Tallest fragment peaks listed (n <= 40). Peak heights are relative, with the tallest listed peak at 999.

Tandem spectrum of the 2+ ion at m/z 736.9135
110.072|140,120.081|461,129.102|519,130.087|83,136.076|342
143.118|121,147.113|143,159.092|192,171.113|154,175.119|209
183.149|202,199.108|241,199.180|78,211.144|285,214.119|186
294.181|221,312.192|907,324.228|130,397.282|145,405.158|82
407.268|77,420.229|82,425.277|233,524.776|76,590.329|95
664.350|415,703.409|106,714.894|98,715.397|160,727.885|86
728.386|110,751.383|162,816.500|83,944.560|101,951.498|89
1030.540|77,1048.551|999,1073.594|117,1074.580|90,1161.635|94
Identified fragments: 120.08 -> immonium F; 129.10 -> y1-H2O; 130.09 -> y1-NH3; 147.11 -> y1; 171.11 -> a2; 183.15 -> int(PL-CO); 199.11 -> b2; 211.14 -> int(PL); 294.18 -> b3-H2O; 312.19 -> b3; 324.23 -> int(PLL); 397.28 -> a4; 405.16 -> int(PFC[Carbamidomethyl]); 407.27 -> b4-H2O; 420.23 -> y3; 425.28 -> b4; 524.78 -> y9++; 664.35 -> y5; 751.38 -> y6; 951.50 -> y8; 1030.54 -> y9-H2O; 1048.55 -> y9; 1161.64 -> y10
Ranking:
1. TPLLPSLSPFC[Carbamidomethyl]LK (99%)
Mods: carbamidomethylation on C11 | Formula: C69H113N15O18S | Calculated mass: 1471.8109 Da | Precursor error: +1.1 ppm | Bond coverage: 8 of 12 | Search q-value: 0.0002 | Measured neutral mass: 1471.812 Da | Residues whose order the peaks leave open: T1-P2, S6-L7, P9-F10, C11-L12

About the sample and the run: The analysed material came from Tenebrio molitor. Sample details: material: ovary; time: 1 days post-eclosion. Enzyme used for proteolysis: trypsin. Spectra were acquired by HCD fragmentation; the instrument was Q Exactive HF.